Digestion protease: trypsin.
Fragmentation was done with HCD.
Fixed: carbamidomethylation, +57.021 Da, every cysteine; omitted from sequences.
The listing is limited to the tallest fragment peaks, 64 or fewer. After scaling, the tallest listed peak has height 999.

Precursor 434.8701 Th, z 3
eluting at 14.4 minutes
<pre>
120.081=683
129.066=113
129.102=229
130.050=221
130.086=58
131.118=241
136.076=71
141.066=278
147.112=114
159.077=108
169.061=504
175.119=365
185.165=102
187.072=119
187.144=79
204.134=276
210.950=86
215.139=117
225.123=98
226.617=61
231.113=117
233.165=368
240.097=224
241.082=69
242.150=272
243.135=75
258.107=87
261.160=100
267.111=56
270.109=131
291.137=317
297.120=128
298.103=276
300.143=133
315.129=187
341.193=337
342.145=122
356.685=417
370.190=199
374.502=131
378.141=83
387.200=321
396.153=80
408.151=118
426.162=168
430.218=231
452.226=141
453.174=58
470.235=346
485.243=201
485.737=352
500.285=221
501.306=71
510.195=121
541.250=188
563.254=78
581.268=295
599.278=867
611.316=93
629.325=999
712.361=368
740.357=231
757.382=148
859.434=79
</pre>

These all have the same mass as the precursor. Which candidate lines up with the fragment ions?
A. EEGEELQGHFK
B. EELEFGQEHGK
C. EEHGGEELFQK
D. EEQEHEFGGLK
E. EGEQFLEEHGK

E, peptide EGEQFLEEHGK. The matched b and y ions number 1 for A, 4 for B, 4 for C, 2 for D and 11 for E.

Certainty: 99%
Assigned peaks: immonium F = 120.081; y1-H2O = 129.102; y1-NH3 = 130.086; y1 = 147.112; a2 = 159.077; b2-H2O = 169.061; b2 = 187.072; y2 = 204.134; LE-CO internal = 215.139; LE-H2O internal = 225.123; y4-H2O^2 = 226.617; FL-CO internal = 233.165; EQ-H2O internal = 240.097; LE internal = 243.135; EQ internal = 258.107; FL internal = 261.160; EH internal = 267.111; y5-H2O^2 = 291.137; GEQ-H2O internal = 297.120; b3-H2O = 298.103; y5^2 = 300.143; GEQ internal = 315.129; y3 = 341.193; y6^2 = 356.685; EEH-H2O internal = 378.141; EEH internal = 396.153; b4-H2O = 426.162; y7^2 = 430.218; y4-H2O = 452.226; EEHG internal = 453.174; y4 = 470.235; y8-H2O^2 = 485.243; y8-NH3^2 = 485.737; y5-H2O = 581.268; y5 = 599.278; y6 = 712.361; y7 = 859.434